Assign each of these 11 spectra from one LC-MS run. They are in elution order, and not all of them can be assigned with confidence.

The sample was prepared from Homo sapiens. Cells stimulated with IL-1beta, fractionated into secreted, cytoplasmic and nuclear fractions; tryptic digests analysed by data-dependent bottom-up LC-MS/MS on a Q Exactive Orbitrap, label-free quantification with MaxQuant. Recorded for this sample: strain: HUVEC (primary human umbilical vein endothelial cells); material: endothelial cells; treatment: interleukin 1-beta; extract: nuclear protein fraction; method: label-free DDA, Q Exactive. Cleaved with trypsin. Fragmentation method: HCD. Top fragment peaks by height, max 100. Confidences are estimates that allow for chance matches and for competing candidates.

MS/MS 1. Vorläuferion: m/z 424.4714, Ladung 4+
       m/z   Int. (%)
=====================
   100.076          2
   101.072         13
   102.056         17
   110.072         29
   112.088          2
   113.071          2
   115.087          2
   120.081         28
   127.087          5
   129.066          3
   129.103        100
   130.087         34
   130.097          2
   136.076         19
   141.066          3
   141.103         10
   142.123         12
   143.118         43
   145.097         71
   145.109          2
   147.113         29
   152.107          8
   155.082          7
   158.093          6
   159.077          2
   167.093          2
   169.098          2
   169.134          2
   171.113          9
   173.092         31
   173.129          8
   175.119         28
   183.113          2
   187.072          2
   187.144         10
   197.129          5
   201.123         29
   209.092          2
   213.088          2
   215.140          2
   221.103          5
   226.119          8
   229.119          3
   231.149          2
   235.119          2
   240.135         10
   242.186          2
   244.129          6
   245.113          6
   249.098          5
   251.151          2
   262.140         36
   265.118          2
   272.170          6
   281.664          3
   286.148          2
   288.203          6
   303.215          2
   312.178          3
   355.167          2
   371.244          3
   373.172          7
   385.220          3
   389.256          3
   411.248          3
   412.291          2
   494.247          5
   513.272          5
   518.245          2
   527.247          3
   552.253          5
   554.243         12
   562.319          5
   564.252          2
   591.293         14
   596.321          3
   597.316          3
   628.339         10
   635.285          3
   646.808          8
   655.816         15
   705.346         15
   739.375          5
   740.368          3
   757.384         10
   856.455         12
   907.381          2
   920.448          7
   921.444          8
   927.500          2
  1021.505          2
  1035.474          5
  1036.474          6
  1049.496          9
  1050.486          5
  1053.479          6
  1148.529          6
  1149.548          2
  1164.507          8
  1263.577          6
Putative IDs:
* LTAVEKDRLDYEDK (high)
Modifications: none
Organism: Homo sapiens
Peak annotations: Imm-E 102.056 | Imm-R-NH3 112.088 | y1-H2O 129.103 | y1-NH3 130.087 | Imm-Y 136.076 | y1 147.113 | a2 187.144 | b2-H2O 197.129 | b2 215.140 | y2-H2O 244.129 | y2-NH3 245.113 | y2 262.140 | y3-H2O 373.172 | internal-DRL 385.220 | y12+++ 494.247 | y8-H2O++ 518.245 | y8++ 527.247 | y4 554.243 | y9++ 591.293 | y10-H2O++ 646.808 | y10++ 655.816 | y11++ 705.346 | y7-H2O 920.448 | y7-H2O 13C 921.444 | y8-H2O 1035.474 | y8-H2O 13C 1036.474 | y8 1053.479

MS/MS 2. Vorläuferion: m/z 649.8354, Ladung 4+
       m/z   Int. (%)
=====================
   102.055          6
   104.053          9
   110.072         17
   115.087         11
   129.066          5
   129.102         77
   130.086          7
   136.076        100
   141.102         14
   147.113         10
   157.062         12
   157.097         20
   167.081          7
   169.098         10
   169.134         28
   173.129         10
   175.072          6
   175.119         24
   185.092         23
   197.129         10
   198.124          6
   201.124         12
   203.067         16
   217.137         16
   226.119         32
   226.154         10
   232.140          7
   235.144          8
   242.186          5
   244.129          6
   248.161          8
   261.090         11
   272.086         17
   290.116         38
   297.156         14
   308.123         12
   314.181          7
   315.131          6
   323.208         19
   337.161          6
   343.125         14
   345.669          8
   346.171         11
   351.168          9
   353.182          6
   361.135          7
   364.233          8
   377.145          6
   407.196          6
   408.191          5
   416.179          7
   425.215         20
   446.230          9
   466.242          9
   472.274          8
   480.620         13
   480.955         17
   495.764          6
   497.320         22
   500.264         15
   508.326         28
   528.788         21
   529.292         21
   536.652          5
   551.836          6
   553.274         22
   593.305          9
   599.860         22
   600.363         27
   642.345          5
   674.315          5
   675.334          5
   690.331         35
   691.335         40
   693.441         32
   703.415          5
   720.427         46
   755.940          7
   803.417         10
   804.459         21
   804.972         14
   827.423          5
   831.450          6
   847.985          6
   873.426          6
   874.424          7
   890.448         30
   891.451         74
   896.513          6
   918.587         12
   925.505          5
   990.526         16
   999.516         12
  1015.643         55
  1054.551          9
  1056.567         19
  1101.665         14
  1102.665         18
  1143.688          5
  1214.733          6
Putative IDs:
* SDSAMEPSPSPAPQAQPPKPVPKPR (high)
Modifications: none
Organism: Homo sapiens
Peak annotations: Imm-E 102.055 | Imm-M 104.053 | a2 175.072 | y1 175.119 | b2 203.067 | b3-H2O 272.086 | internal-SAM 290.116 | internal-APQ 297.156 | internal-PPK 323.208 | b4-H2O 343.125 | internal-PSPA 353.182 | b4 361.135 | internal-PQAQ 425.215 | y13+++ 480.620 | y13+++ 13C 480.955 | y4 497.320 | y9++ 508.326 | y15+++ 536.652 | internal-PAPQAQ 593.305 | y6 693.441 | y13++ 720.427 | y14++ 755.940 | y16++ 847.985 | y17++ 896.513 | y8 918.587 | y9 1015.643 | y10 1143.688 | y11 1214.733

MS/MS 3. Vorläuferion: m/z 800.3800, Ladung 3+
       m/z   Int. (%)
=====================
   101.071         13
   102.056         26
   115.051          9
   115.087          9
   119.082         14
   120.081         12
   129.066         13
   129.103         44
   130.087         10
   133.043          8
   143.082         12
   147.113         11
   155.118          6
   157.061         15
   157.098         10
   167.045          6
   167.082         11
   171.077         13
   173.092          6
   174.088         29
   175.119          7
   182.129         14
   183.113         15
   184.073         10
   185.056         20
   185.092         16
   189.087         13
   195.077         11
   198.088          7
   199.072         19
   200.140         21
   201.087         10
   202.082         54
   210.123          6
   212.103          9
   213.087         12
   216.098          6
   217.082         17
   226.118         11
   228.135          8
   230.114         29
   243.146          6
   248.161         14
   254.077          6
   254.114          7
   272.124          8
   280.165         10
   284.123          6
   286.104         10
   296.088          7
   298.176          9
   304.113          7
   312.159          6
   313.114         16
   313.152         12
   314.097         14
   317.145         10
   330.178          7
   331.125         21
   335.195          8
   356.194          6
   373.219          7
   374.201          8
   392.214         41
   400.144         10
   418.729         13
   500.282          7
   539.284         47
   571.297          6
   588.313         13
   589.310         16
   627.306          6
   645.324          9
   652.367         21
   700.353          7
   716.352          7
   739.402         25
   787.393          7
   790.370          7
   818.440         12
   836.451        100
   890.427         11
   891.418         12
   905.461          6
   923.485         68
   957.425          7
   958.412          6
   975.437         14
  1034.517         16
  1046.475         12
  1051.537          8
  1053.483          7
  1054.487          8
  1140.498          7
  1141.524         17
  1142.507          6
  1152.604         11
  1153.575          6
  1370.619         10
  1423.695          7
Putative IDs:
* NSESESNKVAAETQSPSLFGSTK at M+1 (low)
* NSESESNKVAAETQ(+0.98)SPSLFGSTK (very low)
Organism: Homo sapiens
Peak annotations (top candidate): Imm-Q 101.071 | Imm-E 102.056 | internal-AA-CO 115.087 | Imm-F 120.081 | y1-H2O 129.103 | y1-NH3 130.087 | internal-AA 143.082 | y1 147.113 | internal-SP-CO 157.098 | internal-SP-H2O 167.082 | internal-ST-H2O 171.077 | internal-AE-CO 173.092 | a2 174.088 | b2-H2O 184.073 | b2-NH3 185.056 | internal-SP 185.092 | internal-ST 189.087 | internal-QS-H2O 198.088 | internal-SE-H2O 199.072 | internal-AE 201.087 | b2 202.082 | internal-TQ-H2O 212.103 | internal-QS 216.098 | internal-SE 217.082 | internal-TQ 230.114 | internal-NK 243.146 | y2 248.161 | internal-AAE-H2O 254.114 | internal-AAE 272.124 | internal-PSL-H2O 280.165 | internal-SES-H2O 286.104 | internal-PSL 298.176 | internal-SES 304.113 | b3-H2O 313.114 | internal-QSP 313.152 | b3-NH3 314.097 | internal-TQS 317.145 | internal-SNK 330.178 | b3 331.125 | y3 335.195 | y4-H2O 374.201 | y4 392.214 | b4-H2O 400.144 | y8++ 418.729 | y5 539.284 | y6 652.367 | y7 739.402 | y8-H2O 818.440 | y8 836.451 | y9 923.485 | b9-H2O 957.425 | b9-NH3 958.412 | b9 975.437 | y20++ 1034.517 | b10 1046.475 | y10 1051.537 | y14 1423.695

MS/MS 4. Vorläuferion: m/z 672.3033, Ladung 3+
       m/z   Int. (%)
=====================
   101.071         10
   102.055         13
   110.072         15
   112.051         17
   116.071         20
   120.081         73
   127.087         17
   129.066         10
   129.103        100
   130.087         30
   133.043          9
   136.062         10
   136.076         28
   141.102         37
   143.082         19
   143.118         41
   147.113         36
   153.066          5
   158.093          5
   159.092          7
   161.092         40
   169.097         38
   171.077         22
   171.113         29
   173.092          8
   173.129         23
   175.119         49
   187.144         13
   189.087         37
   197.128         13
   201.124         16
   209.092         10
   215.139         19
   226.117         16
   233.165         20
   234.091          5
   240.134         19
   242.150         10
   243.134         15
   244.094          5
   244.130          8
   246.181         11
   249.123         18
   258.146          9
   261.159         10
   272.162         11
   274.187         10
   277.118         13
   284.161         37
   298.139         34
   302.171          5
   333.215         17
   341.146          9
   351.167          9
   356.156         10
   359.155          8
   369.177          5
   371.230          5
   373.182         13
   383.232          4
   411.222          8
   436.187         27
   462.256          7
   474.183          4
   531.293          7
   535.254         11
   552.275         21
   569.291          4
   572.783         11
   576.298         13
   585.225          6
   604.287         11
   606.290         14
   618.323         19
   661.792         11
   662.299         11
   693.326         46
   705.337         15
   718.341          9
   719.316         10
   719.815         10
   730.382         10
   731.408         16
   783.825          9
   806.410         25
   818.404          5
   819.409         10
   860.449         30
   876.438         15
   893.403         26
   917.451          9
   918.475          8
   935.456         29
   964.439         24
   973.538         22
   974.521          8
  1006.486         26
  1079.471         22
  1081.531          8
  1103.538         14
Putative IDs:
* TSLFEN(+0.98)DKDAGMENESVK (high)
Modifications: deamidation on N6
Organism: Homo sapiens
Peak annotations: Imm-E 102.055 | Imm-F 120.081 | y1-H2O 129.103 | y1-NH3 130.087 | y1 147.113 | a2 161.092 | b2-H2O 171.077 | b2 189.087 | internal-DAG 244.094 | y2 246.181 | b3-H2O 284.161 | b3 302.171 | y3 333.215 | internal-N(+0.98)DK 359.155 | y4 462.256 | internal-N(+0.98)DKD 474.183 | y5 576.298 | y11++ 604.287 | y12++ 661.792 | y12++ 13C 662.299 | y6 705.337 | y13++ 719.316 | y13++ 13C 719.815 | y14++ 783.825 | y8 893.403 | y9 964.439 | y10 1079.471

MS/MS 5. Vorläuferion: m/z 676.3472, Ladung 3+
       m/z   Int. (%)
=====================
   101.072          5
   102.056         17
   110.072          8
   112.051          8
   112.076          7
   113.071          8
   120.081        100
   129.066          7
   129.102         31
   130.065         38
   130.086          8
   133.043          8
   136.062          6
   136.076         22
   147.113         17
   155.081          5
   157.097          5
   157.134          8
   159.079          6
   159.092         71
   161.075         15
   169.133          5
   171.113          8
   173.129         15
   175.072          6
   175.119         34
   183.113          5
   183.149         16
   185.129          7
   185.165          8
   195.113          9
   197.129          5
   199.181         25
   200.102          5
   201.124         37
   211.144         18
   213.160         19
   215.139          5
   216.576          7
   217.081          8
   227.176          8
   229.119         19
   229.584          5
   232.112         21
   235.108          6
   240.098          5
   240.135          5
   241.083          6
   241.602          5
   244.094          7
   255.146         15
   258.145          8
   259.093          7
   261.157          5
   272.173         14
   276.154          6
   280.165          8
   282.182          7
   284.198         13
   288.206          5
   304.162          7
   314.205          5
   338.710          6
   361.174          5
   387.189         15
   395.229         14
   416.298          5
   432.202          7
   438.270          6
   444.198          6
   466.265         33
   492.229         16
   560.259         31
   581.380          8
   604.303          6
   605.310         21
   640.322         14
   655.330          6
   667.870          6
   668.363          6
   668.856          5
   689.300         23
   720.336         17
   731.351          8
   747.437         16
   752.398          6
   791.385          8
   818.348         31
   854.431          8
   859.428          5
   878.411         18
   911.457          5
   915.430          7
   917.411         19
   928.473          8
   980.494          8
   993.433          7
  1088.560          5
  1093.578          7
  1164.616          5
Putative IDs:
* SSPPSIAPLALDSADLSEEK (fairly high)
Modifications: none
Organism: Homo sapiens
Peak annotations: Imm-E 102.056 | y1-H2O 129.102 | y1-NH3 130.086 | y1 147.113 | b2 175.072 | y2-H2O 258.145 | y2 276.154 | y3-H2O 387.189 | y4 492.229 | y5 605.310 | b7 640.322 | y6 720.336 | y7 791.385 | y8 878.411 | y9 993.433

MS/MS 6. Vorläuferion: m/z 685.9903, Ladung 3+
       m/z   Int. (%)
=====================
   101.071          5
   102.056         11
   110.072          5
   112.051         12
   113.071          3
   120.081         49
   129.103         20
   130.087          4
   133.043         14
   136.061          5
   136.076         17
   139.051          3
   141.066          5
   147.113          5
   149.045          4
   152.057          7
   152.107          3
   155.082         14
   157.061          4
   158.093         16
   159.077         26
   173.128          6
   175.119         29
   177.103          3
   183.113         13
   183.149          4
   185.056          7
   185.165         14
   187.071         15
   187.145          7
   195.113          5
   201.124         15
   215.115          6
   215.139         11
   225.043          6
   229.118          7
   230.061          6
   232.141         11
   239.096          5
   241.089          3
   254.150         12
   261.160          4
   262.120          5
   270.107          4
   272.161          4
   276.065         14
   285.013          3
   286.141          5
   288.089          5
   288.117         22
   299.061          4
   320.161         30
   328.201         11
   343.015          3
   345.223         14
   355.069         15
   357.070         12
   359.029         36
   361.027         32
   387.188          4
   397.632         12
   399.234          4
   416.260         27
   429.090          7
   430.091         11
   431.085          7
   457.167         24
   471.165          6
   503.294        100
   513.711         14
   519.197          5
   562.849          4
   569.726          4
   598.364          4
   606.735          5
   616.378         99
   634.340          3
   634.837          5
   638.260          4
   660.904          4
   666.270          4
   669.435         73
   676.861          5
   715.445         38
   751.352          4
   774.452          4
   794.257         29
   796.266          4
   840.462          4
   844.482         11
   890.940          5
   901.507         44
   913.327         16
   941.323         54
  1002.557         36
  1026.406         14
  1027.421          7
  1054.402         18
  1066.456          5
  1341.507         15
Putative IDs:
* C(+57.02)DSC(+57.02)RDFITGEVISALGR (high)
Modifications: carbamidomethylation on C1 and carbamidomethylation on C4
Organism: Homo sapiens
Peak annotations: Imm-E 102.056 | Imm-F 120.081 | a1 133.043 | internal-TG-H2O 141.066 | y1-NH3 158.093 | internal-TG 159.077 | internal-IS-CO 173.128 | y1 175.119 | internal-IS-H2O 183.113 | internal-GE 187.071 | internal-IT-CO 187.145 | internal-IS 201.124 | y2-NH3 215.115 | internal-IT 215.139 | internal-EV 229.118 | y2 232.141 | internal-ITG-H2O 254.150 | internal-FI 261.160 | internal-TGE-H2O 270.107 | internal-ITG 272.161 | b2 276.065 | internal-GEV 286.141 | internal-TGE 288.117 | y3-NH3 328.201 | y3 345.223 | internal-TGEV 387.188 | b6++ 397.632 | y4-NH3 399.234 | y4 416.260 | b7++ 471.165 | y5 503.294 | b8-NH3++ 519.197 | b9-NH3++ 569.726 | y6-H2O 598.364 | b10++ 606.735 | y6 616.378 | y7 715.445 | b6 794.257 | y8 844.482 | y16++ 890.940 | y9 901.507 | a7 913.327 | b7 941.323 | y10 1002.557 | a8 1026.406 | b8 1054.402 | b11 1341.507

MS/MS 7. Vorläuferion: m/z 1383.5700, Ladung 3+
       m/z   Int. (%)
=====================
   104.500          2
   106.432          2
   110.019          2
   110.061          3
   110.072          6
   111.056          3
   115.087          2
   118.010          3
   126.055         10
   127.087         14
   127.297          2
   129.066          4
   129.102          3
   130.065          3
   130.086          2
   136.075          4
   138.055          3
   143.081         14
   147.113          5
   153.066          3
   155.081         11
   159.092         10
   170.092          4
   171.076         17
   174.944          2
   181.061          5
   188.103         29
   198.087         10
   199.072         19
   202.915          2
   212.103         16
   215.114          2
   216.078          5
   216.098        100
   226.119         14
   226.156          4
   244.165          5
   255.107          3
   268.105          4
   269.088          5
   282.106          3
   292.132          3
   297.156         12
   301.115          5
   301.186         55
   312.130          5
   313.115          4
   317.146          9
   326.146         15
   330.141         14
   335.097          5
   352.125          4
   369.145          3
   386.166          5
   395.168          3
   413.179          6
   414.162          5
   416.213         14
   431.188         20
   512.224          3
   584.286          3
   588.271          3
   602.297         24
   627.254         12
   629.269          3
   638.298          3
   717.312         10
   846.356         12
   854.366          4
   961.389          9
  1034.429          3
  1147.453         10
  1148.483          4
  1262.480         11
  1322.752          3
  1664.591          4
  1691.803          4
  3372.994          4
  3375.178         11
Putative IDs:
* NTNTPNNWDTAFGHPQAYQGPATGDDDDWDEDWDGPK at M+1 (fairly high)
Modifications: none
Organism: Homo sapiens
Peak annotations: Imm-H 110.072 | internal-GP-CO 127.087 | y1-H2O 129.102 | y1-NH3 130.086 | Imm-Y 136.075 | y1 147.113 | internal-GP 155.081 | Imm-W 159.092 | a2 188.103 | b2-H2O 198.087 | b2-NH3 199.072 | internal-PN 212.103 | b2 216.098 | internal-PQ 226.119 | y2-H2O 226.156 | y2 244.165 | internal-PQA 297.156 | y3 301.186 | b3-H2O 312.130 | b3-NH3 313.115 | internal-TNT 317.146 | internal-PNN 326.146 | b3 330.141 | b4-H2O 413.179 | b4-NH3 414.162 | y4 416.213 | b4 431.188 | internal-PNNW 512.224 | y5-H2O 584.286 | y5 602.297 | internal-PNNWD 627.254 | y6 717.312 | y7 846.356 | y8 961.389 | y9 1147.453 | y10 1262.480 | y14 1664.591

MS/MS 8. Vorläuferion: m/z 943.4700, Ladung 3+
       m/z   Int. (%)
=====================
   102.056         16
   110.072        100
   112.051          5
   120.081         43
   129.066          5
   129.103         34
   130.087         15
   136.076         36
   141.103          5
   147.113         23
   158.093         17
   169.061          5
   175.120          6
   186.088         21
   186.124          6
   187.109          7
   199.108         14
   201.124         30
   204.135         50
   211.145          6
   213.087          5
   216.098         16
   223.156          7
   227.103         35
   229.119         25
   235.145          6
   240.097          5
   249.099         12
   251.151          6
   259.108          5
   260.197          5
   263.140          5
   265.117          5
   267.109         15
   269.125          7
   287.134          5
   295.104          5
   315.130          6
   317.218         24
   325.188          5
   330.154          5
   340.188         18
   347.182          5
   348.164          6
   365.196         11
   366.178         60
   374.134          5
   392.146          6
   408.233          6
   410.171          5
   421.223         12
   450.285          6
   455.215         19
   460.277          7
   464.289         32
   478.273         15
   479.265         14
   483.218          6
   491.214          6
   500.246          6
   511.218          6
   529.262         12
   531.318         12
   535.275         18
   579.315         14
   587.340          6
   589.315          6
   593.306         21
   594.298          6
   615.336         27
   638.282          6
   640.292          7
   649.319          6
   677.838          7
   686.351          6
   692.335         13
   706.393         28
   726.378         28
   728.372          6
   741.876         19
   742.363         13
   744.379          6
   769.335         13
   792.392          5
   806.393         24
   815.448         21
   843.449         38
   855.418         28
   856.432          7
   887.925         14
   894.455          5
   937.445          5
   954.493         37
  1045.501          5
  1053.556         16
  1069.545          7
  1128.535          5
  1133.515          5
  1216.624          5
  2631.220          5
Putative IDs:
* VEHINLHPELDGQEYVVEFDFLGK at M+1 (fairly high)
Modifications: none
Organism: Homo sapiens
Peak annotations: Imm-E 102.056 | Imm-H 110.072 | Imm-F 120.081 | y1-H2O 129.103 | y1-NH3 130.087 | Imm-Y 136.076 | y1 147.113 | internal-GQ-CO 158.093 | internal-GQ 186.088 | y2-H2O 186.124 | y2-NH3 187.109 | internal-PE-CO 199.108 | a2 201.124 | y2 204.135 | internal-HI-CO 223.156 | internal-PE 227.103 | b2 229.119 | internal-YV-CO 235.145 | internal-EH-H2O 249.099 | internal-HI 251.151 | internal-YV 263.140 | internal-EH 267.109 | internal-GQE 315.130 | y3 317.218 | internal-PEL 340.188 | b3-H2O 348.164 | internal-HIN 365.196 | b3 366.178 | internal-EFD-H2O 374.134 | internal-EFD 392.146 | internal-FDF 410.171 | internal-PELD 455.215 | y4 464.289 | b4 479.265 | internal-VEFD 491.214 | b9++ 535.275 | y5 579.315 | b5 593.306 | internal-PELDGQ 640.292 | b12++ 677.838 | b6 706.393 | y6 726.378 | y12-H2O++ 728.372 | b13++ 741.876 | b14++ 806.393 | a7 815.448 | b7 843.449 | y7 855.418 | b15++ 887.925 | y8 954.493 | y9 1053.556 | b9 1069.545 | y10 1216.624

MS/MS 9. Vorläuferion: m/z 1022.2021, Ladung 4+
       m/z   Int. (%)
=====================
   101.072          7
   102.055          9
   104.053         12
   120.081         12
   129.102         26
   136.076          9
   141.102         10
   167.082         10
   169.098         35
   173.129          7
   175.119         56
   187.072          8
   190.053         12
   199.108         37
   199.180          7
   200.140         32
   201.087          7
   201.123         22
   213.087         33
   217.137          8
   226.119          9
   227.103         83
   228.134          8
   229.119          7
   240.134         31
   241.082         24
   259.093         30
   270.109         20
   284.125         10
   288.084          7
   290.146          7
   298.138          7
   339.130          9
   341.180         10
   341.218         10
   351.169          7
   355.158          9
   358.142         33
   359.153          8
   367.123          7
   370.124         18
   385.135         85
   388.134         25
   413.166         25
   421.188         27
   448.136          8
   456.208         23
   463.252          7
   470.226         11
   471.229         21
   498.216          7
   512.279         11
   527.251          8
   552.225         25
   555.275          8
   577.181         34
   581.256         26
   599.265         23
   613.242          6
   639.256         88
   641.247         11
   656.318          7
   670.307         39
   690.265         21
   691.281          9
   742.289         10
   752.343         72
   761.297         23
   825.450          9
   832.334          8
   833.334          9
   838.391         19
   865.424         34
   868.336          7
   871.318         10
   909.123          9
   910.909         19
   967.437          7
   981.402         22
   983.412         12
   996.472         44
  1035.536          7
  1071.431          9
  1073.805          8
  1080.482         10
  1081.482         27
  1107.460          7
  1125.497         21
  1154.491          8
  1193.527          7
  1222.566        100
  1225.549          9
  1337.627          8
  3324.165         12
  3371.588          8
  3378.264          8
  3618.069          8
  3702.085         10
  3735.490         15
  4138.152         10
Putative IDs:
* KEPDAEPAEGEEEEAQPAATDAPN(+0.98)GDLTPEMILSMMDR (fairly high)
Modifications: deamidation on N24
Organism: Homo sapiens
Peak annotations: Imm-Q 101.072 | Imm-E 102.055 | Imm-M 104.053 | b3-H2O++ 169.098 | internal-LS-CO 173.129 | y1 175.119 | internal-DA 187.072 | internal-TP 199.108 | internal-AE 201.087 | internal-LS 201.123 | internal-PD 213.087 | internal-QP 226.119 | b4-NH3++ 227.103 | internal-DL 229.119 | b2-H2O 240.134 | internal-EE-H2O 241.082 | internal-EE 259.093 | internal-PN(+0.98)G 270.109 | internal-PDA 284.125 | internal-N(+0.98)GD 288.084 | y2 290.146 | internal-AEP 298.138 | internal-PAAT 341.180 | internal-PEM 358.142 | internal-EEE-H2O 370.124 | internal-PN(+0.98)GD 385.135 | internal-EEE 388.134 | internal-EPDA 413.166 | y3 421.188 | internal-PAATD 456.208 | b4 470.226 | internal-PEMI 471.229 | internal-PN(+0.98)GDL 498.216 | y4 552.225 | internal-PDAEPA 581.256 | internal-PN(+0.98)GDLT 599.265 | internal-PAEGEE 613.242 | y5 639.256 | b6 670.307 | y6 752.343 | b8 838.391 | y7 865.424 | y16++ 910.909 | b9 967.437 | b19-NH3++ 981.402 | y8 996.472 | y20-NH3++ 1081.482 | y9 1125.497 | y10 1222.566

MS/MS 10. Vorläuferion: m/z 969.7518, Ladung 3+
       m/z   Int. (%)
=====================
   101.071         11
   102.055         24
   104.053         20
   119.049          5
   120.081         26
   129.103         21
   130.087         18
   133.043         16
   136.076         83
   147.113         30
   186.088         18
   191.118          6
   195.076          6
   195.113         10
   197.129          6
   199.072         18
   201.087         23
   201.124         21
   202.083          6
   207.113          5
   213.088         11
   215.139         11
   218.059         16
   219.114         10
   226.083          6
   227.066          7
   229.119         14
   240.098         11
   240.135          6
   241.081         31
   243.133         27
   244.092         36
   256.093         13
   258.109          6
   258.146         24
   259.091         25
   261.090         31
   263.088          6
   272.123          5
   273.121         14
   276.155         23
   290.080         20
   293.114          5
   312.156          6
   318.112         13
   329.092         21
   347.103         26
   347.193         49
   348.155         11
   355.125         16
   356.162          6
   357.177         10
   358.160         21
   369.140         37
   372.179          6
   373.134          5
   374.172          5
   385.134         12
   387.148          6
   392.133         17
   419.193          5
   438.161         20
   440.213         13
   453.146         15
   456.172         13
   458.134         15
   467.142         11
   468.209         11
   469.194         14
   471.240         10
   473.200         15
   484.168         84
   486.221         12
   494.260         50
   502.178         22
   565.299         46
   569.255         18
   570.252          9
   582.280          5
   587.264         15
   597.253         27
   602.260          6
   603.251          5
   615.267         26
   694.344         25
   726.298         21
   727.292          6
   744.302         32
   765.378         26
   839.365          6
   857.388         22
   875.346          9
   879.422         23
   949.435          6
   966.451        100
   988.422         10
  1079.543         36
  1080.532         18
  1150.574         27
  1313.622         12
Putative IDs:
* EEQDIEIMMEGC(+57.02)EYAISNAEAFAEK (high)
Modifications: carbamidomethylation on C12
Organism: Homo sapiens
Peak annotations: Imm-Q 101.071 | a1 102.055 | Imm-M 104.053 | Imm-F 120.081 | y1-H2O 129.103 | y1-NH3 130.087 | Imm-C(cam) 133.043 | Imm-Y 136.076 | y1 147.113 | internal-NA 186.088 | internal-AF-CO 191.118 | internal-AE 201.087 | internal-IS 201.124 | internal-SN 202.083 | internal-IE-CO 215.139 | internal-GC(+57.02) 218.059 | internal-AF 219.114 | internal-DI 229.119 | internal-EQ-H2O 240.098 | b2-H2O 241.081 | internal-IE 243.133 | internal-QD 244.092 | internal-EQ 258.109 | y2-H2O 258.146 | b2 259.091 | internal-ME 261.090 | internal-MM 263.088 | internal-AEA 272.123 | internal-SNA 273.121 | y2 276.155 | internal-C(+57.02)E 290.080 | internal-EY 293.114 | internal-MEG 318.112 | internal-EGC(+57.02)-H2O 329.092 | internal-EGC(+57.02) 347.103 | y3 347.193 | internal-EAF 348.155 | internal-EQD-H2O 355.125 | internal-EIM-H2O 356.162 | internal-QDI 357.177 | internal-DIE 358.160 | b3-H2O 369.140 | internal-EQD 373.134 | internal-EIM 374.172 | b3 387.148 | internal-MME 392.133 | internal-AEAF 419.193 | y8++ 440.213 | internal-C(+57.02)EY 453.146 | b4-H2O 484.168 | internal-EQDI 486.221 | y4 494.260 | b4 502.178 | y5 565.299 | a5 587.264 | b5-H2O 597.253 | b5 615.267 | y6 694.344 | b6-H2O 726.298 | b6 744.302 | y7 765.378 | b7 857.388 | y8 879.422 | y9-NH3 949.435 | y9 966.451 | b8 988.422 | y10 1079.543 | y11 1150.574 | y12 1313.622

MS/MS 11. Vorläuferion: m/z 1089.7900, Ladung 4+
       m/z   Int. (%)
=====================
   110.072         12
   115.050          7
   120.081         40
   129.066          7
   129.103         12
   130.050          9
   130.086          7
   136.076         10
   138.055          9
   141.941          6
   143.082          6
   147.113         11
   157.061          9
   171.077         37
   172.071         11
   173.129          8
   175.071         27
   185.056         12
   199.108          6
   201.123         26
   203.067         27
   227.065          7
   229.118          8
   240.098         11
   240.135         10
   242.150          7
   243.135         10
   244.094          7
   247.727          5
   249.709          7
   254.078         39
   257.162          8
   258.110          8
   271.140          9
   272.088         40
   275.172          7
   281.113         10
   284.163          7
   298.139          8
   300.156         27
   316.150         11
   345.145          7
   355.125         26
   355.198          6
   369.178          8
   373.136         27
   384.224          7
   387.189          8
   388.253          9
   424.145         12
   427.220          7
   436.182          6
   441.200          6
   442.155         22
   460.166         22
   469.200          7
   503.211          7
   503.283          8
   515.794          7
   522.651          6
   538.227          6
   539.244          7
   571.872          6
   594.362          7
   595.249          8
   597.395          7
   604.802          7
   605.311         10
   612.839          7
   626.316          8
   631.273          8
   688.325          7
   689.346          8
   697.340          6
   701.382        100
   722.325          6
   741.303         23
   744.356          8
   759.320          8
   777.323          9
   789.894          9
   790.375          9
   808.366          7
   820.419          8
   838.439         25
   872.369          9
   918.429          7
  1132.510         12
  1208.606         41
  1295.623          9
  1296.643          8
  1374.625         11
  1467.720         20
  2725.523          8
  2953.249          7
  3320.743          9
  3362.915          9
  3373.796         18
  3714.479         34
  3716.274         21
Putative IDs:
* DSSTSLDAIIEFLNYHNEVDIVGNIQATSPC(+57.02)LHPTDLQK at M+1 (fairly high)
Modifications: carbamidomethylation on C31
Organism: Homo sapiens
Peak annotations: Imm-H 110.072 | Imm-F 120.081 | y1-H2O 129.103 | y1-NH3 130.086 | Imm-Y 136.076 | y1 147.113 | a2 175.071 | b2-H2O 185.056 | b2 203.067 | y2-H2O 257.162 | internal-VGN 271.140 | b3-H2O 272.088 | y2 275.172 | internal-SLD-H2O 298.139 | internal-LDA 300.156 | internal-SLD 316.150 | b4-H2O 373.136 | internal-IVGN 384.224 | y3 388.253 | internal-PTDL 427.220 | b5-H2O 460.166 | y4 503.283 | y10++ 604.802 | y6 701.382 | b8-H2O 759.320 | b8 777.323 | y14-NH3++ 789.894 | y7-H2O 820.419 | y7 838.439 | b20++ 1132.510 | y10 1208.606 | y11 1295.623 | y13 1467.720